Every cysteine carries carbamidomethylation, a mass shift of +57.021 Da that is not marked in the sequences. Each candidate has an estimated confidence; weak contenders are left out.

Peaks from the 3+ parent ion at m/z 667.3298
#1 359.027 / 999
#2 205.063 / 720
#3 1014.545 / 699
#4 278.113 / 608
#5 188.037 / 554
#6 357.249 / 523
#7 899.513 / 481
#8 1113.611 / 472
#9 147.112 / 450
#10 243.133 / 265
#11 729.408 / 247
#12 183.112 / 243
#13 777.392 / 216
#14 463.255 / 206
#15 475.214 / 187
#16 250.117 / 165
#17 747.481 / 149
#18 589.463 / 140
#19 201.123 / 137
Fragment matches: 147.112 (y1), 205.063 (b2), 243.133 (int(LE)), 250.117 (int(YN-CO)), 278.113 (int(YN)), 357.249 (y3), 729.408 (y6), 777.392 (y13++), 899.513 (y8), 1014.545 (y9), 1113.611 (y10)
Peptide: GM[+15.9949]LEYNYVDGLDEKPLK, firm
Theoretical neutral mass: 1998.9608 Da
Precursor mass error: +3.4 ppm
Explained intensity: 65%
Backbone bonds with an ion: 8 of 16
Protein: Copper-containing nitrite reductase (CHLRE_08g360550v5, A0A2K3DGH0)
Residues: 418-434
Residues the ladder does not order: G1-M2, L3-E4, Y5-Y7, G10-L11, D12-K14, P15-L16

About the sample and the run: The sample was taken from Chlamydomonas reinhardtii. Sample conditions: material: soluble secretome of mating gametes; extract: SDS-PAGE gel slice, tryptic digest. Proteins were digested with trypsin. Acquisition was done on Orbitrap Fusion.